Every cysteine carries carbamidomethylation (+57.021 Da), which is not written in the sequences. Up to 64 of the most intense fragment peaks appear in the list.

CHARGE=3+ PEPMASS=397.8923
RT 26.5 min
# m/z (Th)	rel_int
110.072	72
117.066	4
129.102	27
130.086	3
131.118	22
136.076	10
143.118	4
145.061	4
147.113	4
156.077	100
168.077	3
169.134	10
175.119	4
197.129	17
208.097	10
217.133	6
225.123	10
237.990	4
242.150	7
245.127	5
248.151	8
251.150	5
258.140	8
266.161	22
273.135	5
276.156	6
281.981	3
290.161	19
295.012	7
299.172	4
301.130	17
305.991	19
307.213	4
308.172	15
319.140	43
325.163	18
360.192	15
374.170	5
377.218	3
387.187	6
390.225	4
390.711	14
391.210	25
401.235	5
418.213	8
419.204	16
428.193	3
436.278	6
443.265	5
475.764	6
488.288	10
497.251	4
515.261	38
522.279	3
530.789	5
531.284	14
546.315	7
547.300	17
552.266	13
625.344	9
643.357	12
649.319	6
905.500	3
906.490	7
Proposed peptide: LQGLHKPVYH (confident)
Calculated monoisotopic mass: 1190.6560 Da; From protein: Large ribosomal subunit protein uL13m (MRPL13, Q9BYD1); Residues: 39-48; Taxon: Homo sapiens
Peaks accounted for:
y1 156.077
immonium H 110.072
y2 319.140
y4 515.261
internal-HK 266.161
y2-H2O 301.130
internal-PV 197.129
internal-GLH 308.172
internal-PVY 360.192
y6++ 390.711
y9-NH3++ 531.284
y5 643.357
internal-PV-CO 169.134
internal-KPVY 488.288
b2-NH3 225.123
immonium Y 136.076
y3 418.213
b2 242.150
y8++ 475.764
internal-LH 251.150
y4-H2O 497.251
b3 299.172

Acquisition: The specimen is from Homo sapiens. Fragmentation | HCD.